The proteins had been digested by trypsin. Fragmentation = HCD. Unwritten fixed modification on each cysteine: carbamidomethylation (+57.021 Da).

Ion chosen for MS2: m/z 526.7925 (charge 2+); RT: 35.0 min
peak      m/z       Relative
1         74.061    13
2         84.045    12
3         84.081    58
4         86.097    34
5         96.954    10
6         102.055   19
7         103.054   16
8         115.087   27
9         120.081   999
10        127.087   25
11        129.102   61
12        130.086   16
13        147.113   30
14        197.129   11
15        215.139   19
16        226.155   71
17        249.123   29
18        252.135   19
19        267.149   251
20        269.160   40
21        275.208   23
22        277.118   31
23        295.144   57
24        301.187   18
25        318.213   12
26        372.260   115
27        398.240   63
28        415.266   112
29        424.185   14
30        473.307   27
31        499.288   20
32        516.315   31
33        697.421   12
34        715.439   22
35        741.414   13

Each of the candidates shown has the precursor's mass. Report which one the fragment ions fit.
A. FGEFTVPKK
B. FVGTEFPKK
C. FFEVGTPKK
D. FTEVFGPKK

Best fit: C
Matching b and y ions: 3 for A, 3 for B, 6 for C and 4 for D.

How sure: 99%
Peaks accounted for: 120.081 [F immonium], 267.149 [a2+], 372.260 [y3+], 226.155 [int PK], 129.102 [y1-H2O+], 84.081 [K-NH3 immonium], 295.144 [b2+], 277.118 [int FE], 147.113 [y1+], 249.123 [int FE-CO], 473.307 [y4+], 275.208 [y2+], 102.055 [E immonium], 130.086 [y1-NH3+], 424.185 [b3+], 74.061 [T immonium], 741.414 [y7-NH3+], 84.045 [E-H2O immonium]